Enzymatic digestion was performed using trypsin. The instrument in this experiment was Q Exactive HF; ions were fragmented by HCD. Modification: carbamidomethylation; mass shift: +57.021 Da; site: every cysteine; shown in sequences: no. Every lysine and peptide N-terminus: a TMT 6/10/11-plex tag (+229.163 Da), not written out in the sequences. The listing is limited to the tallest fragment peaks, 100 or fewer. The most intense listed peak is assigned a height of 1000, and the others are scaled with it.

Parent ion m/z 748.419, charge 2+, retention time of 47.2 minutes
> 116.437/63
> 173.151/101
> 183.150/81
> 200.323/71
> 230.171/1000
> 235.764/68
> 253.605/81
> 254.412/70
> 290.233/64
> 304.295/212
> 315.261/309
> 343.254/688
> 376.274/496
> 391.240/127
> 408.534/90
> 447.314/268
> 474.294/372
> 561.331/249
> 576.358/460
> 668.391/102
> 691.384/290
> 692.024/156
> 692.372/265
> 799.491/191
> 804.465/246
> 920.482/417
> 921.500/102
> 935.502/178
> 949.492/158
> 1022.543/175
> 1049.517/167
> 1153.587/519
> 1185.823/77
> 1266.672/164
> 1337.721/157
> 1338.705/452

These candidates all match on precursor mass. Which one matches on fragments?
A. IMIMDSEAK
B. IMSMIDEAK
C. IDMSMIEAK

Answer: B

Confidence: 0.99
Assigned peaks: y1 (376.274) | y2 (447.314) | y3 (576.358) | y4 (691.384) | y5 (804.465) | y6 (935.502) | y7 (1022.543) | y8 (1153.587) | b1 (343.254) | b2 (474.294) | b3 (561.331) | b4 (692.372) | b6 (920.482) | b7 (1049.517) | a1 (315.261) | whole tag (230.171)